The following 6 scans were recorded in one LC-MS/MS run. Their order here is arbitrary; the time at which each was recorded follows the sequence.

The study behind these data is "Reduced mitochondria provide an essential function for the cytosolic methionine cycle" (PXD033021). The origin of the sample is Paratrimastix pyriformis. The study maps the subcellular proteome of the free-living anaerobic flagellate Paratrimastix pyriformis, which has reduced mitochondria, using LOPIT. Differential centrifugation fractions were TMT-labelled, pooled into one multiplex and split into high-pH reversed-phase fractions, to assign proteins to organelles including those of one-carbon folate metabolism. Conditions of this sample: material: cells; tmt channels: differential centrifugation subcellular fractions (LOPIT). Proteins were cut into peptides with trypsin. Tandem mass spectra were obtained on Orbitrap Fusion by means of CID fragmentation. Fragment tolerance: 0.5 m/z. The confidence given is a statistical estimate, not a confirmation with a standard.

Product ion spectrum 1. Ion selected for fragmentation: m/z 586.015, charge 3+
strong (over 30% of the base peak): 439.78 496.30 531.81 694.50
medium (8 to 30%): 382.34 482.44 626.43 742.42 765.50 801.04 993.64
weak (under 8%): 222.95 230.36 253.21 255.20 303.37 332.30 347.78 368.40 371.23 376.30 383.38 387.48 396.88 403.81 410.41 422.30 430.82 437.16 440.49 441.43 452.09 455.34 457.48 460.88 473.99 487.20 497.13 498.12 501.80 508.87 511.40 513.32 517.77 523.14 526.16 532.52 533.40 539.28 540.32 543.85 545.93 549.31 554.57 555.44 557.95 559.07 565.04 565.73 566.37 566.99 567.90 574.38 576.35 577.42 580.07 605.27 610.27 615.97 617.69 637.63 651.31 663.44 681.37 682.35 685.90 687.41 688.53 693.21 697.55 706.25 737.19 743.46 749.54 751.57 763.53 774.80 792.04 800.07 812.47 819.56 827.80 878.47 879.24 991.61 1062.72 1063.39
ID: (+229.16)-IVAIHDLAPAASLVH
ID confidence: confident, 99%
Ions assigned: 347.78 = y7++, 382.34 = b5++, 439.78 = y9++ or b6++, 496.30 = b7++, 513.32 = b3, 531.81 = b8++, 615.97 = b10++, 626.43 = b4, 694.50 = y7, 742.42 = b13-H2O++, 751.57 = b13++, 765.50 = y8, 801.04 = b14++, 993.64 = y10, 1062.72 = b8
Eluted at 114.8 min

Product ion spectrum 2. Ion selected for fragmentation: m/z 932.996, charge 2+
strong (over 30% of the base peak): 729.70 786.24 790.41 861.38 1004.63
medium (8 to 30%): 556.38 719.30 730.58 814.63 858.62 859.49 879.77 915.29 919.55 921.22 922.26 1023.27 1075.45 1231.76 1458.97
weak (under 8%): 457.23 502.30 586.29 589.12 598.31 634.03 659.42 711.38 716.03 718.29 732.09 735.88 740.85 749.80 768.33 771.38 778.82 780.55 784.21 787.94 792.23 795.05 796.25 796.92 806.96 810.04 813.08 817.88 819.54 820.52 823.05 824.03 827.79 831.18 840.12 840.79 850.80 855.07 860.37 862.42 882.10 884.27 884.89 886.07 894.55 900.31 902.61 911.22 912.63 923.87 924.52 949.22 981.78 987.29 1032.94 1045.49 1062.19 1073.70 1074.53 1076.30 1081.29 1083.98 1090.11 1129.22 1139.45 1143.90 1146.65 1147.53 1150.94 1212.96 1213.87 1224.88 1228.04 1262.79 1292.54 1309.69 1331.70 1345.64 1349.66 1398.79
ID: (+229.16)-INVYAAPSWNLLGSM
ID confidence: confident, 99%
Ions assigned: 457.23 = b2, 502.30 = y5-H2O, 556.38 = b3, 719.30 = b4, 790.41 = b5, 820.52 = y7, 861.38 = b6, 862.42 = b6 isotope, 1004.63 = y9, 1045.49 = b8, 1075.45 = y10, 1076.30 = y10 isotope, 1146.65 = y11, 1231.76 = b9, 1309.69 = y12, 1345.64 = b10, 1458.97 = b11
Eluted at 178.1 min

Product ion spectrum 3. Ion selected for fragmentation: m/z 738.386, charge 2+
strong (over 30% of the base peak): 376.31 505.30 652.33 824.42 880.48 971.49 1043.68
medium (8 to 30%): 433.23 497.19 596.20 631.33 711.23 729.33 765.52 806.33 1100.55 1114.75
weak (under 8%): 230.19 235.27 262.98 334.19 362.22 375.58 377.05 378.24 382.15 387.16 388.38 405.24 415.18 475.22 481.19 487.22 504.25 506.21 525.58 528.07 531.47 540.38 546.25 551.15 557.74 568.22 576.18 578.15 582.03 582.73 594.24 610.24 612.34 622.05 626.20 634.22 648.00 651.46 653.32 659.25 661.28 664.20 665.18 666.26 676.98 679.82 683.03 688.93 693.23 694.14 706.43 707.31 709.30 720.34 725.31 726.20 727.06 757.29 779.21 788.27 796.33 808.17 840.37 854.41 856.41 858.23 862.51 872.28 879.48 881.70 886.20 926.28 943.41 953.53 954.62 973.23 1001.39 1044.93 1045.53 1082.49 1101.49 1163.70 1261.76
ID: VDFAYDLFEK(+229.16)
ID confidence: confident, 99%
Ions assigned: 334.19 = a3, 362.22 = b3, 376.31 = y1, 405.24 = a4, 433.23 = b4, 505.30 = y2, 506.21 = y2 isotope, 596.20 = b5, 631.33 = y8++, 652.33 = y3, 653.32 = y3 isotope, 688.93 = y9++, 693.23 = b6-H2O, 694.14 = b6-H2O isotope, 711.23 = b6, 729.33 = p-H2O++, 765.52 = y4, 806.33 = b7-H2O, 824.42 = b7, 862.51 = y5-H2O, 880.48 = y5, 953.53 = b8-H2O, 954.62 = b8-H2O isotope, 971.49 = b8, 1043.68 = y6, 1082.49 = b9-H2O, 1100.55 = b9, 1101.49 = b9 isotope, 1114.75 = y7
Eluted at 129.9 min

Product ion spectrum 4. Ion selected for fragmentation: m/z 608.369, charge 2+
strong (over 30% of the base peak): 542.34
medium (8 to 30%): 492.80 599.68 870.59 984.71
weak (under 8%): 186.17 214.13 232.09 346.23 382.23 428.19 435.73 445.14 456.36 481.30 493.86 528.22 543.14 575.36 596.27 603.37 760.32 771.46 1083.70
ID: (+229.16)-LLFPAVNVN
ID confidence: confident, 99%
Ions assigned: 214.13 = y2-H2O, 232.09 = y2, 346.23 = y3, 428.19 = y4-NH3, 456.36 = b2, 575.36 = a3, 596.27 = y6-NH3, 599.68 = p-H2O++, 603.37 = b3, 760.32 = y7, 771.46 = b5, 870.59 = b6, 984.71 = b7, 1083.70 = b8
Eluted at 151.5 min

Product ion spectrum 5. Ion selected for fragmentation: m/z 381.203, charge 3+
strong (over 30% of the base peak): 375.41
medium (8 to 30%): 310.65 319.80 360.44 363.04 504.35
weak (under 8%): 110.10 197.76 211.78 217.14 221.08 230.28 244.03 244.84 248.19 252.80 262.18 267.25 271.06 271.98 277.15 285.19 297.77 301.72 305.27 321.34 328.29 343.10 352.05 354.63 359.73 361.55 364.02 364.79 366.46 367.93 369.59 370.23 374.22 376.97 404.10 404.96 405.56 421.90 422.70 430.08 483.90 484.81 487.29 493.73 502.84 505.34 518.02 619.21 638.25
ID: HFHTDQK(+229.16)
ID confidence: fairly confident, 90%
Ions assigned: 252.80 = y2++, 285.19 = b2, 310.65 = b5-H2O++ or y3++, 319.80 = b5++, 360.44 = y4++, 375.41 = p-H2O+++, 404.10 = b3-H2O, 404.96 = b3-H2O isotope, 487.29 = y2-NH3, 502.84 = y6++, 504.35 = y2, 638.25 = b5
Eluted at 25.5 min

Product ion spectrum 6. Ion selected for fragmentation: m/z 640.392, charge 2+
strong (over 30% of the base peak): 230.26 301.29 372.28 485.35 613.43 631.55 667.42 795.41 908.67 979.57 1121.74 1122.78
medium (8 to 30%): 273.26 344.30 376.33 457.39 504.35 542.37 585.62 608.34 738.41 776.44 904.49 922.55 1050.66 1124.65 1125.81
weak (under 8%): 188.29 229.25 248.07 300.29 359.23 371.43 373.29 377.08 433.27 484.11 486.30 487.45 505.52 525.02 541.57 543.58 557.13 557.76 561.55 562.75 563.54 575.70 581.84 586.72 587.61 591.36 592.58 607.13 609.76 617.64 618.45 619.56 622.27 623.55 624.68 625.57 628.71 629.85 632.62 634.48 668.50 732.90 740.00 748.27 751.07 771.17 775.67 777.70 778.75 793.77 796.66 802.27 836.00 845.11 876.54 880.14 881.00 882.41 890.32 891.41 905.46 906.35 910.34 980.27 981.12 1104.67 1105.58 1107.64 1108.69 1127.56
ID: (+229.16)-AAIGAYQK(+229.16)
ID confidence: confident, 99%
Ions assigned: 273.26 = a1, 301.29 = b1, 344.30 = a2, 372.28 = b2, 373.29 = b2 isotope, 376.33 = y1, 457.39 = a3, 485.35 = b3, 487.45 = y2-NH3, 504.35 = y2, 505.52 = y2 isotope, 542.37 = b4, 613.43 = b5, 631.55 = p-H2O++, 667.42 = y3, 668.50 = y3 isotope, 738.41 = y4, 776.44 = b6, 795.41 = y5, 876.54 = a7, 904.49 = b7, 905.46 = b7 isotope, 908.67 = y6, 979.57 = y7
Eluted at 68.8 min